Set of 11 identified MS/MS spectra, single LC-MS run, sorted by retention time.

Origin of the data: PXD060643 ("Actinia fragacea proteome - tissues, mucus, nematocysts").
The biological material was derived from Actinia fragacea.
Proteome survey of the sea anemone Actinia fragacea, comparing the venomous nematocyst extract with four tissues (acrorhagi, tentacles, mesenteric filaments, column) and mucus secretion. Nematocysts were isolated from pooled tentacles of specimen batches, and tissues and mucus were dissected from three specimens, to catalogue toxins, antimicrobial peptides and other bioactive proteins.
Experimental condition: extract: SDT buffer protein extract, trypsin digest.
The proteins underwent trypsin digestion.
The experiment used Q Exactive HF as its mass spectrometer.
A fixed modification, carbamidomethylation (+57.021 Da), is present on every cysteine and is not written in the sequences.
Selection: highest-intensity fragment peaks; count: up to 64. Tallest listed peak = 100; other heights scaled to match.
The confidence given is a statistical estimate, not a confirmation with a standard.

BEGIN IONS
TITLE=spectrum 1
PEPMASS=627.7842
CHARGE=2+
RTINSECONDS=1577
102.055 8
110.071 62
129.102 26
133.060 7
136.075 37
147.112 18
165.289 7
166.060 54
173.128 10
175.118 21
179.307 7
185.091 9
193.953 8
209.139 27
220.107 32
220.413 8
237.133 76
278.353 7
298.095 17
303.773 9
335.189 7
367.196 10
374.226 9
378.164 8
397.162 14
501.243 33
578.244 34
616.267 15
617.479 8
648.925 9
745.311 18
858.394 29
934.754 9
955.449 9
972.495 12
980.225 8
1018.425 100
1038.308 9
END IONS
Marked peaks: {"102.06": "Imm-E", "110.07": "Imm-H", "136.08": "Imm-Y", "175.12": "y1", "209.14": "a2", "237.13": "b2", "298.10": "int(HC)", "397.16": "b3", "501.24": "y3", "578.24": "y8 2+", "616.27": "y4", "745.31": "y5", "858.39": "y6", "1018.43": "y7"}
Leading candidate: VHCLEDYYR (confidence 99%)

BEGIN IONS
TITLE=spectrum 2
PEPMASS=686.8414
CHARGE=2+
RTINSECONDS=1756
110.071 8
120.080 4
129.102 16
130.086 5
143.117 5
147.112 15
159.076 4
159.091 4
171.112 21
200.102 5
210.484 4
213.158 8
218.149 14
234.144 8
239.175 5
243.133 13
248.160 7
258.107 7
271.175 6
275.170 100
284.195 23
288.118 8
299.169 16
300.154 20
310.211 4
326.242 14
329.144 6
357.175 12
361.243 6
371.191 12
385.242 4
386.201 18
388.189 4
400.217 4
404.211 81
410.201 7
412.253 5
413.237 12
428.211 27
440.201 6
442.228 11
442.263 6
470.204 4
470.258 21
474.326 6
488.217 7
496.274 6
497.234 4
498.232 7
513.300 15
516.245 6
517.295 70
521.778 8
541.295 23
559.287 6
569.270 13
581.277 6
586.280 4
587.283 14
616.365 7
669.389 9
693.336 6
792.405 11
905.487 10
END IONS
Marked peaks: {"110.07": "Imm-H", "129.10": "y1-H2O", "130.09": "y1-NH3", "147.11": "y1", "159.09": "Imm-W", "234.14": "y2", "388.19": "y8-NH3 2+", "521.78": "y10 2+", "581.28": "b5", "693.34": "y7", "792.41": "y8", "905.49": "y9"}
Leading candidate: GSWHLVADSSVSK (confidence 90%)

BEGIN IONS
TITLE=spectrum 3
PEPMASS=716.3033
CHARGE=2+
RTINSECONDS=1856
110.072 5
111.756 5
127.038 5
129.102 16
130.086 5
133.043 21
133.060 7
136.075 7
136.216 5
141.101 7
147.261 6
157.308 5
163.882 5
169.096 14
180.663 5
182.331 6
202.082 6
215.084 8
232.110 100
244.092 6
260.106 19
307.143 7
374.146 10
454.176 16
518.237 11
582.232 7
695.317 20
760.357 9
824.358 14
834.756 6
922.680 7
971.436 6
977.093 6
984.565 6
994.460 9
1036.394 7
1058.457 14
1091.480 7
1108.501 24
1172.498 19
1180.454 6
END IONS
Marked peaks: {"129.10": "y1-H2O", "130.09": "y1-NH3", "133.04": "a1", "202.08": "int(NS)", "232.11": "a2", "260.11": "b2", "307.14": "y2", "374.15": "b3", "454.18": "y3", "518.24": "y4-CH4SO", "582.23": "y4", "695.32": "y5", "760.36": "y6-CH4SO", "824.36": "y6", "971.44": "y7", "994.46": "y8-CH4SO", "1058.46": "y8", "1108.50": "y9-CH4SO", "1172.50": "y9"}
Leading candidate: CVNSFELQM[Oxidation]CK (confidence 90%)

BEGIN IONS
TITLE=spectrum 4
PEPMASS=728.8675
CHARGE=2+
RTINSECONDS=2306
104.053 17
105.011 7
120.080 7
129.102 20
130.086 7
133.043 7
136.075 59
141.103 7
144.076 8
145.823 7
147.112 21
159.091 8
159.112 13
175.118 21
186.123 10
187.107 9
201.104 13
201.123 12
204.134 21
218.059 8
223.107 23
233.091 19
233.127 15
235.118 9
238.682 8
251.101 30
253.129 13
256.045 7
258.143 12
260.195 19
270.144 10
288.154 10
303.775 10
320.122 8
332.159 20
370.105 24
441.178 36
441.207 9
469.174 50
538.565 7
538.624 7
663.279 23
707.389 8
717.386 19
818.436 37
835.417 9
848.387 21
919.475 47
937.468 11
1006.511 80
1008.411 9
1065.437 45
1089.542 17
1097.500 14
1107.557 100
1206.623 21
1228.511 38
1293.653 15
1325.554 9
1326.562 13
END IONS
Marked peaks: {"136.08": "Imm-Y", "159.11": "int(SV-CO)", "175.12": "y1", "187.11": "int(SV)", "201.12": "int(VT)", "223.11": "a2", "233.09": "b2-H2O", "251.10": "b2", "270.14": "int(SVT-H2O)", "288.15": "int(SVT)", "332.16": "b3-H2O", "717.39": "y6", "818.44": "y7", "919.48": "y8", "1006.51": "y9", "1089.54": "y10-H2O", "1107.56": "y10", "1206.62": "y11", "1293.65": "y12"}
Leading candidate: YSVTSTTNSDLLR (confidence 99%)

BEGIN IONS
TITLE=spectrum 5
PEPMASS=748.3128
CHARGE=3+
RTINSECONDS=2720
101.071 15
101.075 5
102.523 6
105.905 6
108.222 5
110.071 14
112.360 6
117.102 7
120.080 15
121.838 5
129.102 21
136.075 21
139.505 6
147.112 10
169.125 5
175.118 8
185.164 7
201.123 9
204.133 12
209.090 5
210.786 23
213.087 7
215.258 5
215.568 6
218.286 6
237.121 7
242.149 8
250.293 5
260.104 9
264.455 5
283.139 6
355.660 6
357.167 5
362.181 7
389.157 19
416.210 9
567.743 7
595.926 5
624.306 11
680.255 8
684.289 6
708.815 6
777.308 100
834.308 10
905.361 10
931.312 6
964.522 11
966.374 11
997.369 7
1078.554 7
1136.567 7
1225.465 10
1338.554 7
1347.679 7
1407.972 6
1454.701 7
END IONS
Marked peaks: {"101.07": "Imm-Q", "136.08": "Imm-Y", "175.12": "y1", "260.10": "b2", "283.14": "int(QPG)", "389.16": "y6 2+", "680.26": "y5", "777.31": "y6", "834.31": "b7", "905.36": "y7", "997.37": "b8", "1338.55": "b11"}
Leading candidate: VCPTCSEYLDLQPGQCCR (confidence 90%)

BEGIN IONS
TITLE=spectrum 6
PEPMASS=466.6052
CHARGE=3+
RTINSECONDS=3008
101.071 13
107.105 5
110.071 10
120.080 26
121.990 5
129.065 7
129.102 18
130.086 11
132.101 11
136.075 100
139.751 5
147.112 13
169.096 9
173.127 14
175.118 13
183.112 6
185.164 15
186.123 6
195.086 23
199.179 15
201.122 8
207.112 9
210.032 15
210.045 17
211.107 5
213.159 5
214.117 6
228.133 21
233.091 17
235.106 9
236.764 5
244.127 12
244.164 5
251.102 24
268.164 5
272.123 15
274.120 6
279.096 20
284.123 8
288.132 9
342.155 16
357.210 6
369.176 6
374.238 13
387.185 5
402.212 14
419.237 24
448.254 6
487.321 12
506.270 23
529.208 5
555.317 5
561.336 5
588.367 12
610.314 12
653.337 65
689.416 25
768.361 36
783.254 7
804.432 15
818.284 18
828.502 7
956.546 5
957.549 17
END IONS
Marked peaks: {"129.10": "y1-H2O", "130.09": "y1-NH3", "147.11": "y1", "211.11": "b2-NH3", "228.13": "b2", "244.16": "y4 2+", "357.21": "y3-NH3", "374.24": "y3", "487.32": "y4", "588.37": "y5", "610.31": "b6", "689.42": "y6"}
Leading candidate: LNVDPAVTTINIK (confidence 90%)

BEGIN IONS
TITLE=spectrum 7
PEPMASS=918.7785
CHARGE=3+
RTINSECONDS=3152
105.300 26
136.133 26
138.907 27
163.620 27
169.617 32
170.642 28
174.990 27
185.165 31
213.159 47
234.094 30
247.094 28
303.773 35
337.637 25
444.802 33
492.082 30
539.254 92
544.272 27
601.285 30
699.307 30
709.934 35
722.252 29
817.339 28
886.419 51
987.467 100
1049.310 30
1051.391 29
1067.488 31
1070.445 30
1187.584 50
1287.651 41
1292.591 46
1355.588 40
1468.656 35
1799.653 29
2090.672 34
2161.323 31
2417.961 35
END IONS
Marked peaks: {"539.25": "b6", "544.27": "y5", "886.42": "y8", "987.47": "y9", "1070.45": "b11", "1187.58": "y11", "1355.59": "b14", "1468.66": "b15"}
Leading candidate: HTGGSVPM[Oxidation]ATDVEGIVTVTDINDNAPK (confidence 90%)

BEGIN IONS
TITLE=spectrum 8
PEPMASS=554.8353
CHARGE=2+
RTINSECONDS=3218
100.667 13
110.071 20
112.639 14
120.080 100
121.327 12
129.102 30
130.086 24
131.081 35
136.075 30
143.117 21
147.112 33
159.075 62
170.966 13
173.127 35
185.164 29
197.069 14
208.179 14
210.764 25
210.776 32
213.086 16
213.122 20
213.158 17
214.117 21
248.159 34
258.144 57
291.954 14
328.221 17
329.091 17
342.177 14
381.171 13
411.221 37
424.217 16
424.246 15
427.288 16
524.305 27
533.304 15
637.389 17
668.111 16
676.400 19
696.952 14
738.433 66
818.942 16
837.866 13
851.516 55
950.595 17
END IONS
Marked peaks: {"129.10": "y1-H2O", "130.09": "y1-NH3", "131.08": "a2", "136.08": "Imm-Y", "147.11": "y1", "159.08": "b2", "185.16": "int(VL-CO)", "213.16": "int(VL)", "248.16": "y2", "258.14": "b3", "328.22": "int(LTL)", "411.22": "y3", "427.29": "int(VLTL)", "524.31": "y4", "637.39": "y5", "738.43": "y6", "851.52": "y7", "950.60": "y8"}
Leading candidate: SAVLTLLYTK (confidence 99%)

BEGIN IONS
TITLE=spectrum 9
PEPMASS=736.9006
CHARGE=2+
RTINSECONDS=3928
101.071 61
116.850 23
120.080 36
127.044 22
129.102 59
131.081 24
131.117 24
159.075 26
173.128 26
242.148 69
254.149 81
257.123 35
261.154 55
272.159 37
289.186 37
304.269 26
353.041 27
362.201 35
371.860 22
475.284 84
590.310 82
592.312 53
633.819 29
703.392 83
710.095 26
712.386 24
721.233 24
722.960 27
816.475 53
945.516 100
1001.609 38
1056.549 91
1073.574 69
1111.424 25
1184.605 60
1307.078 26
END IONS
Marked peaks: {"101.07": "Imm-Q", "129.10": "y1-H2O", "131.08": "a2", "159.08": "b2", "242.15": "int(LQ)", "254.15": "b3-H2O", "257.12": "int(QQ)", "261.15": "y2", "272.16": "b3", "362.20": "y3", "475.28": "y4", "590.31": "y5", "592.31": "y10-H2O 2+", "703.39": "y6", "816.48": "y7", "945.52": "y8", "1056.55": "y9-NH3", "1073.57": "y9", "1184.61": "y10-NH3"}
Leading candidate: ASLQQEILDLTNK (confidence 99%)

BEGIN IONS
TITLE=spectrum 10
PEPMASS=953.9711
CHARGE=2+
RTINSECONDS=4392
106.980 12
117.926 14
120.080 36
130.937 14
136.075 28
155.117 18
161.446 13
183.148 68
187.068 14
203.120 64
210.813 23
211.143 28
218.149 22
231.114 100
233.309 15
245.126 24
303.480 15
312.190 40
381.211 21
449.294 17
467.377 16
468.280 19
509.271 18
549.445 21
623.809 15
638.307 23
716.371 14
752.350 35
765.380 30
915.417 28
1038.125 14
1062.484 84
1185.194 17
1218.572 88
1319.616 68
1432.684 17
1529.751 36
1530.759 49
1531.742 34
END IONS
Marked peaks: {"120.08": "Imm-F", "136.08": "Imm-Y", "183.15": "int(PL-CO)", "203.12": "a2", "211.14": "int(PL)", "218.15": "y2", "231.11": "b2", "245.13": "int(FP)", "312.19": "int(PLT)", "381.21": "y3", "468.28": "int(PLTGV)", "509.27": "y4", "638.31": "y5", "752.35": "y6", "765.38": "y13 2+", "915.42": "y7", "1062.48": "y8", "1218.57": "y10", "1319.62": "y11", "1432.68": "y12", "1529.75": "y13", "1530.76": "y13 13C"}
Leading candidate: VMFPLTGVFYNEQYAK (confidence 99%)

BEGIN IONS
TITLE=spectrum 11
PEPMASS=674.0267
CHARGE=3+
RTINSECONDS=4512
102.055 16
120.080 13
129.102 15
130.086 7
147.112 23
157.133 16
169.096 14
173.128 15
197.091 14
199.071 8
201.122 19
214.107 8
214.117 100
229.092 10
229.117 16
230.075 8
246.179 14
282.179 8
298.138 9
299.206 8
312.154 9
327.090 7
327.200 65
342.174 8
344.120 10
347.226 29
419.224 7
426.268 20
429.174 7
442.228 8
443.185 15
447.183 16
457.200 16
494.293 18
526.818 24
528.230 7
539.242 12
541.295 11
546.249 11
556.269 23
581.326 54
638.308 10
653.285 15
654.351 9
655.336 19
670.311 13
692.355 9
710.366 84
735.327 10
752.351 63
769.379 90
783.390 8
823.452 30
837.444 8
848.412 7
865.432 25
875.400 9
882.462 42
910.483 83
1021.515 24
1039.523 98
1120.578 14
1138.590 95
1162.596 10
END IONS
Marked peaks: {"102.06": "Imm-E", "120.08": "Imm-F", "129.10": "y1-H2O", "130.09": "y1-NH3", "147.11": "y1", "173.13": "int(SL-CO)", "197.09": "b2-NH3", "201.12": "int(SL)", "214.12": "b2", "229.09": "int(NN)", "229.12": "int(VE)", "230.08": "int(DN)", "246.18": "y2", "299.21": "a3", "327.20": "b3", "342.17": "int(NNI)", "344.12": "int(DNN)", "347.23": "y3", "426.27": "b4", "442.23": "int(NIVD)", "443.19": "int(VDNN)", "457.20": "int(DNNI)", "494.29": "y4", "541.30": "b5", "581.33": "y5", "638.31": "b6-NH3", "655.34": "b6", "692.36": "y6-H2O", "710.37": "y6", "752.35": "b7-NH3", "769.38": "b7", "823.45": "y7", "865.43": "b8-NH3", "882.46": "b8", "910.48": "y8", "1021.52": "y9-H2O", "1039.52": "y9", "1120.58": "y10-H2O", "1138.59": "y10"}
Leading candidate: VNIVDNNIVESLESFTVK (confidence 99%)